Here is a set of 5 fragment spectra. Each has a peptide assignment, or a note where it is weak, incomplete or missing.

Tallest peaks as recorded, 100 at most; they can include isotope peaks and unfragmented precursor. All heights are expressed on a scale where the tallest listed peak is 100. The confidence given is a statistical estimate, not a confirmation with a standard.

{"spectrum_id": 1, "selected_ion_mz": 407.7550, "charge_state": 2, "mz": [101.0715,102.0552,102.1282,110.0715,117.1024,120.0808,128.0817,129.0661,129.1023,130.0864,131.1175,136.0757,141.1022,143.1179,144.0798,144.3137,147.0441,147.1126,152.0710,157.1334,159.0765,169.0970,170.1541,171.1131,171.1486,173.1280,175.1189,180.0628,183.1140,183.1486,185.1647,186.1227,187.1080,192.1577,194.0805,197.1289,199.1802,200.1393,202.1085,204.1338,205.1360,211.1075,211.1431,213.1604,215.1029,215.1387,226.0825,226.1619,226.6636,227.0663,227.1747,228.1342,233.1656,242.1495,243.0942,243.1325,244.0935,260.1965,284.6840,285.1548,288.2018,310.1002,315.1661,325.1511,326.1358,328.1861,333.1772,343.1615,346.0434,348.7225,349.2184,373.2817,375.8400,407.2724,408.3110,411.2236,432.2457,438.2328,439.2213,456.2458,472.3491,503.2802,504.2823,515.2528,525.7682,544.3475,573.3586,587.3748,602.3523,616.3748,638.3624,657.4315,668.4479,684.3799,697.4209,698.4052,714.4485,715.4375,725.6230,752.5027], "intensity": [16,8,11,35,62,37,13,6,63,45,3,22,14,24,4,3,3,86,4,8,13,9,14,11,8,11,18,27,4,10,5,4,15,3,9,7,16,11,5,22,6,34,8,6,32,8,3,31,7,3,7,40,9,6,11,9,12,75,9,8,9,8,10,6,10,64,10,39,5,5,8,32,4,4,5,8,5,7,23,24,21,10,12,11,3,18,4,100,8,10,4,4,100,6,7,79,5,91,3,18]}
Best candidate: VQDVLLK (95%)
Elemental formula: C37H67N9O11; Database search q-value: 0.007; Order taken from the database: none
Annotation: y1 (147.11), y2 (260.20), y3 (373.28), y4 (472.35), y5 (587.37), y6 (715.44), b2 (228.13), b3 (343.16), y1-H2O (129.10), y1-NH3 (130.09), y6-H2O (697.42), y6-NH3 (698.41), y6-H2O++ (349.22), b2-NH3 (211.11), b3-H2O (325.15), b3-NH3 (326.14), a2 (200.14), a3 (315.17), DVL internal (328.19), QDVL internal (456.25), imm(Q) (101.07)

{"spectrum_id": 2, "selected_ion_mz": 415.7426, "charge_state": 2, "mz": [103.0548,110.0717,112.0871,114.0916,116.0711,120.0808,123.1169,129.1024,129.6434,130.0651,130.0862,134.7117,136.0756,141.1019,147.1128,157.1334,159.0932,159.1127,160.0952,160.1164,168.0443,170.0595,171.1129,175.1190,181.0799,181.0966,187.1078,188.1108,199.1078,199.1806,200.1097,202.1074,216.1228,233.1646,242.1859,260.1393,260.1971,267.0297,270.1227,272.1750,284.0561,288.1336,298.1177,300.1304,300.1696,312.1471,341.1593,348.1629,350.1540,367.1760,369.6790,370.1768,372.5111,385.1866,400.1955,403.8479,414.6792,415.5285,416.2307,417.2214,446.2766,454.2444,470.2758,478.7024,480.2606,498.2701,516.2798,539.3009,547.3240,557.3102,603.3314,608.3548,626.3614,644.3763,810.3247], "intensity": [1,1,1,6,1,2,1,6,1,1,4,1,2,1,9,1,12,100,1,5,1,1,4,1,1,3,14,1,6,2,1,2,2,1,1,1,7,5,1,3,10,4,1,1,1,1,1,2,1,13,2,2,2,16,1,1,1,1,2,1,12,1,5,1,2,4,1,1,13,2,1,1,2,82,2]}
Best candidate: SVPTWLK (90%)
Elemental formula: C40H63N9O10; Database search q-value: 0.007; Order taken from the database: S1-V2
Annotation: y1 (147.11), y2 (260.20), y3 (446.28), y4 (547.32), y5 (644.38), b2 (187.11), y1-H2O (129.10), y1-NH3 (130.09), y2-H2O (242.19), y5-H2O (626.36), a2 (159.11), PT-CO internal (171.11), PT-H2O internal (181.10), PT internal (199.11), TW-CO internal (260.14), TW-H2O internal (270.12), WL-CO internal (272.18), TW internal (288.13), WL internal (300.17), PTW-H2O internal (367.18), PTW internal (385.19), PTWL internal (498.27), imm(W) (159.09), imm(W) isotope (160.10), a2 isotope (160.12), b2 isotope (188.11), PT internal isotope (200.11)

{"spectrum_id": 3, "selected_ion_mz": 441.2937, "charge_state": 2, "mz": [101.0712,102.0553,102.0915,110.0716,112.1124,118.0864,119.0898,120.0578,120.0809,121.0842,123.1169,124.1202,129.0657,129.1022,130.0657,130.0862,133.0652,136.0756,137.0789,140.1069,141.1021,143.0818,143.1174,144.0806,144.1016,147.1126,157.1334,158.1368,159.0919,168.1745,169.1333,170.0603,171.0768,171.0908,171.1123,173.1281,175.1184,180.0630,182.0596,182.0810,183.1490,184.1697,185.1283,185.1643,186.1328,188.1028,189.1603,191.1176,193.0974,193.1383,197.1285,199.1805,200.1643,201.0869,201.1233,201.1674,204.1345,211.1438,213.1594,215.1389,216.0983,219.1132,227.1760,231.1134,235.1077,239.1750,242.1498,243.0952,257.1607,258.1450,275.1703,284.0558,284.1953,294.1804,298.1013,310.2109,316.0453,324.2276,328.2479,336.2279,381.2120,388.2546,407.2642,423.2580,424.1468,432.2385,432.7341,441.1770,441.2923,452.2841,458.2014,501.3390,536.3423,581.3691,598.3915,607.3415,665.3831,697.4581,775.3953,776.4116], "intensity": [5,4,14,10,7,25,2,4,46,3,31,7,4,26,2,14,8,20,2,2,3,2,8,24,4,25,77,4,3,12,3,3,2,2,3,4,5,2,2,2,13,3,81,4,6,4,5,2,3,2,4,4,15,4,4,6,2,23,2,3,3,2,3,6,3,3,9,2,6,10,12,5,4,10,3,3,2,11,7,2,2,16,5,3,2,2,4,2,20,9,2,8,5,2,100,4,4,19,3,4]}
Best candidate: ALVPLLQK (95%)
Elemental formula: C42H76N10O10; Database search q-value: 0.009; Order taken from the database: A1-L2
Annotation: y1 (147.11), y2 (275.17), y3 (388.25), y4 (501.34), y5 (598.39), y6 (697.46), b2 (185.13), b3 (284.20), y1-H2O (129.10), y1-NH3 (130.09), y2-H2O (257.16), y2-NH3 (258.15), y5-NH3 (581.37), a2 (157.13), precursor++ (441.29), VP-CO internal (169.13), PL-CO internal (183.15), LV-CO internal (185.16), VP internal (197.13), LL-CO internal (199.18), PL internal (211.14), LV internal (213.16), LL internal (227.18), LQ internal (242.15), LVP internal (310.21), PLL internal (324.23), PLLQ internal (452.28), imm(Q) (101.07), a2 isotope (158.14), b2 isotope (186.13)

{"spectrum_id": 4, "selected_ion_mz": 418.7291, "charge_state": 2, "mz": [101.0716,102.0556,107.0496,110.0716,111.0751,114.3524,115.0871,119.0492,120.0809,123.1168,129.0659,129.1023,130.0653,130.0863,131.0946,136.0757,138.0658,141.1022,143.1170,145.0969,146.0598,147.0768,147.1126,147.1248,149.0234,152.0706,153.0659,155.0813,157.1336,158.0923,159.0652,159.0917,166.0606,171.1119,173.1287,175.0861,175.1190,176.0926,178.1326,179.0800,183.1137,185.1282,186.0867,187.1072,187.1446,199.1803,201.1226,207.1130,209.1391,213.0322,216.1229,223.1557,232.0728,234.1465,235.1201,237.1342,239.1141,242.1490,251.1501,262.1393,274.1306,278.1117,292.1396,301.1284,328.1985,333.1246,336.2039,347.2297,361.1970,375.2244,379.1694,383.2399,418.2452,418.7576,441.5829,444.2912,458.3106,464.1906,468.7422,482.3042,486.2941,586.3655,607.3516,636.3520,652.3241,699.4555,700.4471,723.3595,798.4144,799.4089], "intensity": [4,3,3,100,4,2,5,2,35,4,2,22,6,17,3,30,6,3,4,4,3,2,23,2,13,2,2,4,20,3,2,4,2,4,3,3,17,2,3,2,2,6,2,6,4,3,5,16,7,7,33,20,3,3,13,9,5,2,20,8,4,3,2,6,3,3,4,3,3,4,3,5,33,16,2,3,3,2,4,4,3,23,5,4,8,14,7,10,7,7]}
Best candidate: unassigned

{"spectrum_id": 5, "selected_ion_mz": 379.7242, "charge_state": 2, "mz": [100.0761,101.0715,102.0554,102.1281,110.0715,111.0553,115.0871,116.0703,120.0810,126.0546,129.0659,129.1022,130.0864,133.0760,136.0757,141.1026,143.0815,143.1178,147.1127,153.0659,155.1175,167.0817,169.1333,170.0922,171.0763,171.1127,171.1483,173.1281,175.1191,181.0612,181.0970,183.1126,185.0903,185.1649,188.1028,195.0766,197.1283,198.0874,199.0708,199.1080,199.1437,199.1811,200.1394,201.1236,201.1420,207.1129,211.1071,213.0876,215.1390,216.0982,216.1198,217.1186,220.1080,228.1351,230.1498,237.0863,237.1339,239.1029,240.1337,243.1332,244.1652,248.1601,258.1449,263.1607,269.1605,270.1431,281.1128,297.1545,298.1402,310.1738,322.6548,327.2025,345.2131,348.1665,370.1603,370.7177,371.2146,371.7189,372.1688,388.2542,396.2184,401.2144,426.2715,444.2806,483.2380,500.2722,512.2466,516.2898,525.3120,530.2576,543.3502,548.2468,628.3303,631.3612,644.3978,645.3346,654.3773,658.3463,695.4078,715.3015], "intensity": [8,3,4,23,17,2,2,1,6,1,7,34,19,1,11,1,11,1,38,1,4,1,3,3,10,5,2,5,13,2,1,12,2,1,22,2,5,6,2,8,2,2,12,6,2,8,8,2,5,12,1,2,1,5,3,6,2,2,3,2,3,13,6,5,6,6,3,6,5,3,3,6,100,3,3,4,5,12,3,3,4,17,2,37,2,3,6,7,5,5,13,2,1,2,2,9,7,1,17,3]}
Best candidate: NTVVPTK (95%)
Elemental formula: C33H59N9O11; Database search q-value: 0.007; Order taken from the database: none
Annotation: y1 (147.11), y2 (248.16), y3 (345.21), y4 (444.28), y5 (543.35), y6 (644.40), b2 (216.10), y1-H2O (129.10), y1-NH3 (130.09), y2-H2O (230.15), y3-H2O (327.20), y4-H2O (426.27), b2-H2O (198.09), b2-NH3 (199.07), b3-H2O (297.15), b3-NH3 (298.14), a2 (188.10), precursor-H2O++ (370.72), precursor-NH3++ (371.21), VP-CO internal (169.13), PT-CO internal (171.11), VV-CO internal (171.15), TV-CO internal (173.13), PT-H2O internal (181.10), TV-H2O internal (183.11), VP internal (197.13), PT internal (199.11), VV internal (199.14), TV internal (201.12)

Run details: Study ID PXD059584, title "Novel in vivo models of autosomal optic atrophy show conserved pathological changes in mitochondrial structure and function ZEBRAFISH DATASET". The sample was taken from Danio rerio. Cleaved with trypsin. Analysis was carried out on Q Exactive. Multiply charged fragments may be listed at their singly charged m/z, since the data were charge-deconvoluted.